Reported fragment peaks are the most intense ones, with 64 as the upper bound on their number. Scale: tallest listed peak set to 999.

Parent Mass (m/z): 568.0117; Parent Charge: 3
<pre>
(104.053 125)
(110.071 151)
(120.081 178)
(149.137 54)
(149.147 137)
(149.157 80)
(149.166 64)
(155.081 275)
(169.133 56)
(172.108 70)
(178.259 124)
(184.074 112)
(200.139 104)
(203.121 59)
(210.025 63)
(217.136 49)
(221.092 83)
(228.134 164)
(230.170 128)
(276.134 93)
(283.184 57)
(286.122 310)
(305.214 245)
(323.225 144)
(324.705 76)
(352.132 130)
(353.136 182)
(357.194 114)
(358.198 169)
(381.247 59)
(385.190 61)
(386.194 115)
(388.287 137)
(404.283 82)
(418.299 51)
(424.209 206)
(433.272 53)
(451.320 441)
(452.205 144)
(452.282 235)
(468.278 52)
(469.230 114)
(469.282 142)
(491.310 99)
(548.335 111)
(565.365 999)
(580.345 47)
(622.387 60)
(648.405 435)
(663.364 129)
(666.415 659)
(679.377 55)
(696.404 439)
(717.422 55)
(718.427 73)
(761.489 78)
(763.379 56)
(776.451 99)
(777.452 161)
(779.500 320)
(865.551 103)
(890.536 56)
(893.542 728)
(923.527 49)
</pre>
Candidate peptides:
#1 (tmtpro)-FLTLNIMNK(tmtpro) 99%
Modifications: a TMTpro tag on the N-terminus and a TMTpro tag on K9; Theoretical neutral mass: 1701.0144 Da; Mass error: -0.7 ppm; Cleavages seen: 8 of 8; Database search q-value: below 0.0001; Protein match: Prolyl endopeptidase-like (Prepl, Q8C167); Protein's organism: Mus musculus; Precursor neutral mass: 1701.013 Da
Ion assignments: 104.053 is immonium M | 120.081 is immonium F | 200.139 is LN-CO internal | 228.134 is LN internal | 283.184 is y2²⁺ | 305.214 is intact tag | 451.320 is y1 | 452.282 is b1 | 548.335 is y2-NH3 | 565.365 is b2 | 648.405 is b3-H2O | 666.415 is b3 | 679.377 is y3-NH3 | 696.404 is y3 | 761.489 is b4-H2O | 779.500 is b4 | 865.551 is a5 | 893.542 is b5 | 923.527 is y5

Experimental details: The biological material was derived from Mus musculus. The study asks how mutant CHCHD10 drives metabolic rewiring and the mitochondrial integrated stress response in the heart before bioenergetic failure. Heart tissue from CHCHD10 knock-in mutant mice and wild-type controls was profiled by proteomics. Digestion: trypsin. MS2 spectra: HCD, acquired on Orbitrap Fusion Lumos.